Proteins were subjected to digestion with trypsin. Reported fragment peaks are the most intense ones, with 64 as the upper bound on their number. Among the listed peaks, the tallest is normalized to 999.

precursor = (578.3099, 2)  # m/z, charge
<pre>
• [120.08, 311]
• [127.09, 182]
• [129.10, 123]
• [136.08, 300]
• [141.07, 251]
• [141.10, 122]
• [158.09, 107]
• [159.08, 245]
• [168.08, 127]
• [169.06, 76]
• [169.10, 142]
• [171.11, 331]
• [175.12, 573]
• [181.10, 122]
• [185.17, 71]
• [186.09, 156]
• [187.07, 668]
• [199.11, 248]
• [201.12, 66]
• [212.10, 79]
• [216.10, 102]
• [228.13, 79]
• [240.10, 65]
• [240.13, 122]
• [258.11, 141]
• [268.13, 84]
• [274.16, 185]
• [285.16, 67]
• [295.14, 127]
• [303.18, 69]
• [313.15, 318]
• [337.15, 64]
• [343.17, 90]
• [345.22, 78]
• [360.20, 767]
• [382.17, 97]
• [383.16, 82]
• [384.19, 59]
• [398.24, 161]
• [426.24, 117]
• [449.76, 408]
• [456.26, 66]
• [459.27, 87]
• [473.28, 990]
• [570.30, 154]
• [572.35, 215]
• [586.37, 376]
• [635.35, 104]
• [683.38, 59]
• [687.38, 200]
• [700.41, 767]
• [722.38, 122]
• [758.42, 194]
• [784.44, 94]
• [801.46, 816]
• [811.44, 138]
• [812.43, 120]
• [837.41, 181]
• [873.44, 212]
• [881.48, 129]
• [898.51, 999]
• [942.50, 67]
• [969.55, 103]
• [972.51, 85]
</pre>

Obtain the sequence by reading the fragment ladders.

Precursor (2+) at m/z 578.3099: neutral mass 1154.605 Da.

For the y series, read from the C-terminus and start from water plus a proton (19.018):
y1 175.12: +156.10 = R
y2 303.18: +128.06 = Q
y3 360.20: +57.02 = G
y4 473.28: +113.08 = L/I
y5 586.37: +113.09 = L/I
y6 700.41: +114.04 = N
y7 801.46: +101.05 = T
y8 898.51: +97.05 = P
y9 969.55: +71.04 = A
From the final y ion to the whole peptide (MH+): 186.06 = a gap, perhaps W, or A + D, or E + G

b-ion series, N-terminus onward, starting at 1.007 (a proton):
b ion 187.07: +186.06 = a gap, perhaps W, or A + D, or E + G
b ion 258.11: +71.04 = A

From these steps alone: <gap 186.06>APTNLLGQR. L = Leu or Ile.

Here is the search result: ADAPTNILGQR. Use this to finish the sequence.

The gap of 186.06 is AD, calculated 186.064.
Whole peptide: calculated 1154.604 Da, measured 1154.605.

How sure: 0.99
Fragment assignments: 141.10 (int(AP-CO)) | 158.09 (y1-NH3) | 159.08 (a2) | 169.06 (b2-H2O) | 169.10 (int(AP)) | 171.11 (int(LG)) | 175.12 (y1) | 181.10 (int(PT-H2O)) | 187.07 (b2) | 199.11 (int(PT)) | 216.10 (int(TN)) | 228.13 (int(NI)) | 240.10 (b3-H2O) | 258.11 (b3) | 295.14 (int(PTN-H2O)) | 303.18 (y2) | 313.15 (int(PTN)) | 337.15 (b4-H2O) | 343.17 (y3-NH3) | 360.20 (y3) | 384.19 (int(APTN)) | 398.24 (int(NILG)) | 426.24 (int(PTNI)) | 449.76 (y8 2+) | 456.26 (y4-NH3) | 473.28 (y4) | 586.37 (y5) | 683.38 (y6-NH3) | 700.41 (y6) | 784.44 (y7-NH3) | 801.46 (y7) | 881.48 (y8-NH3) | 898.51 (y8) | 969.55 (y9)
Further peaks fit a co-eluting peptide: QGVDADINGLR, charge 2, m/z 579.30; its peaks: 186.09 (b2) | 285.16 (b3) | 345.22 (y3) | 459.27 (y4) | 572.35 (y5) | 687.38 (y6) | 758.42 (y7) | 873.44 (y8) | 972.51 (y9)